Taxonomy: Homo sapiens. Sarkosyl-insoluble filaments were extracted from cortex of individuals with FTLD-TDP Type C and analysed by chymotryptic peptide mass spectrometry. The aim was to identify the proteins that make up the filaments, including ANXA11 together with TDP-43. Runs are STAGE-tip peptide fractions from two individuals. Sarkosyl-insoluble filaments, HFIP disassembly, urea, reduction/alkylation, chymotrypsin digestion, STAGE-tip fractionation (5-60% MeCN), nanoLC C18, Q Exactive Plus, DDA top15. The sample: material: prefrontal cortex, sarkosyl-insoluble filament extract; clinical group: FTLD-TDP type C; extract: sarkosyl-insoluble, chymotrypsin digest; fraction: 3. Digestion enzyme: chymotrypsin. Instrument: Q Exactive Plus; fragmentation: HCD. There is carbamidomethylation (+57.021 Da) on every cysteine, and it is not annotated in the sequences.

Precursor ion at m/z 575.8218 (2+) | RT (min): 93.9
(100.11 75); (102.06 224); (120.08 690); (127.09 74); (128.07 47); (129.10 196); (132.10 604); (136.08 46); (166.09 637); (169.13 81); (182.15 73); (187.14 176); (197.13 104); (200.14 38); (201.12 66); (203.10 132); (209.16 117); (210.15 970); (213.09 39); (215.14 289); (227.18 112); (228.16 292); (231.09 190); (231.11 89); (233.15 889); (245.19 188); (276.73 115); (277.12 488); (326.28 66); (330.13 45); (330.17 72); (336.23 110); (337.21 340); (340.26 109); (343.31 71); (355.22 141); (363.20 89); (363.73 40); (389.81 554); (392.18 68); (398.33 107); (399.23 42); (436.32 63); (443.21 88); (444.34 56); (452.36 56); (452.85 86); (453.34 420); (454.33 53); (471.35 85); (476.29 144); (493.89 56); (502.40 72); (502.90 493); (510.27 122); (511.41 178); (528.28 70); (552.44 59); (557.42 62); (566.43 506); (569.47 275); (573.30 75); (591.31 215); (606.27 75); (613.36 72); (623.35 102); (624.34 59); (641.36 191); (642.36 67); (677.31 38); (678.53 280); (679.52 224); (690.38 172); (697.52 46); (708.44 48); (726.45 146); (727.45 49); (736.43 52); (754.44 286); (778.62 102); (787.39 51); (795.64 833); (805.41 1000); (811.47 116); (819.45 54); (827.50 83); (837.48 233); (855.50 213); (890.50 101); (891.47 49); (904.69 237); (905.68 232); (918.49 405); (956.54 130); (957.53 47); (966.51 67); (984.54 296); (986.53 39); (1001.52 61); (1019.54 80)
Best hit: KAYLDVDITL
Confidence in the match: 0.99
Modifications: none | Chemical formula: C53H87N11O17 | Calculated mass: 1149.6281 Da | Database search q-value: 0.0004 | Protein match: Reticulon-3 (RTN3, O95197) | Location: 913-922 | Neutral mass: 1149.629 Da
Ions assigned: 132.10 [y1], 136.08 [immonium Y], 200.14 [b2], 215.14 [y2-18], 233.15 [y2], 330.13 [int DVD], 330.17 [int DIT], 363.20 [b3], 392.18 [int YLD], 476.29 [b4], 510.27 [b9^2], 573.30 [b5-18], 591.31 [b5], 690.38 [b6], 805.41 [b7], 890.50 [a8], 918.49 [b8], 1001.52 [b9-18], 1019.54 [b9]